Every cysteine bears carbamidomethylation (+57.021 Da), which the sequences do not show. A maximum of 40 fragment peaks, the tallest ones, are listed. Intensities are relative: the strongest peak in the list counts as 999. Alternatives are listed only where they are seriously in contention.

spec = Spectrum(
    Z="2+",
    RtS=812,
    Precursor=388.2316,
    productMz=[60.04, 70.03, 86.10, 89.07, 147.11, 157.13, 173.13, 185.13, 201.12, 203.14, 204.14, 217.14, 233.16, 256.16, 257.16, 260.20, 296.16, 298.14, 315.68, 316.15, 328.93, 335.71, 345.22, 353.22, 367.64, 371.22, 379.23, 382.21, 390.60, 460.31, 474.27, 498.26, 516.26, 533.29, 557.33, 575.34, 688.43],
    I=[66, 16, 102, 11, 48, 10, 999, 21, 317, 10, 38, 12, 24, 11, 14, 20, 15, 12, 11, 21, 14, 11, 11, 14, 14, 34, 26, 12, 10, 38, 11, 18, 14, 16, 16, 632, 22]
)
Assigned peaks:
147.11,y(1)
260.20,y(2)
460.31,y(4)
575.34,y(5)
688.43,y(6)
201.12,b(2)
316.15,b(3)
516.26,b(5)
557.33,y(5)-H2O
335.71,y(6)-H2O 2+
298.14,b(3)-H2O
498.26,b(5)-H2O
60.04,a(1)
173.13,a(2)
379.23,p-H2O 2+
86.10,imm L/I
ID: SIDTVIK
ID confidence: tentative, 60%
Next best: something unlisted - tentative, 40%
Observed mass: 774.449 Da

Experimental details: Proteolysis: trypsin. Ion dissociation was performed by CID.